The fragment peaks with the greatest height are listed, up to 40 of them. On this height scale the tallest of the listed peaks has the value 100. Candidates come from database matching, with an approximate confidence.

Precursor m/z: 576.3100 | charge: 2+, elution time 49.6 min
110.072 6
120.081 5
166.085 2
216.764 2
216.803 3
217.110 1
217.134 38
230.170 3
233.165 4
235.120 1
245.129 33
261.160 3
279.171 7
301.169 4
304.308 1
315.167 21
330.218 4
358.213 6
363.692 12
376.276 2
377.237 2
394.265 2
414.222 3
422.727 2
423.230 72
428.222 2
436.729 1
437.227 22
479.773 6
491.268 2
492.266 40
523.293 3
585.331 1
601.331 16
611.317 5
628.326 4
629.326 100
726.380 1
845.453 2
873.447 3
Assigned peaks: y1 (166.09); y2 (279.17); y4 (523.29); b1 (377.24); b2 (492.27); b3 (629.33); b4 (726.38); b4++ (363.69); b5 (873.45); b5++ (437.23); y2-H2O (261.16); b3-H2O (611.32); b5-H2O++ (428.22); a3 (601.33); a5 (845.45); internal-PF-CO (217.13); internal-HP (235.12); internal-PF (245.13); internal-PFI (358.21); H immonium (110.07); F immonium (120.08); tag ion (230.17)
Putative peptide: [+229.1629]-FDHPFIF (confidence 0.99)
Modified residues: a TMT 6/10/11-plex tag on the N-terminus | Formula: C56[13C]4H79N10[15N]O12 | Monoisotopic mass: 1150.6014 Da | Precursor error: +3.5 ppm | Bonds covered: 6 of 6 | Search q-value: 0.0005 | Protein's organism: Rattus norvegicus | Observed mass: 1150.605 Da | Order not shown by the fragments: none

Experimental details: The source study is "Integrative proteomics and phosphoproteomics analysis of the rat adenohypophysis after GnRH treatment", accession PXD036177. The sample material stems from Rattus norvegicus. Proteolytic enzyme: trypsin. The measurements used Q Exactive HF as the mass spectrometer and HCD for fragmentation.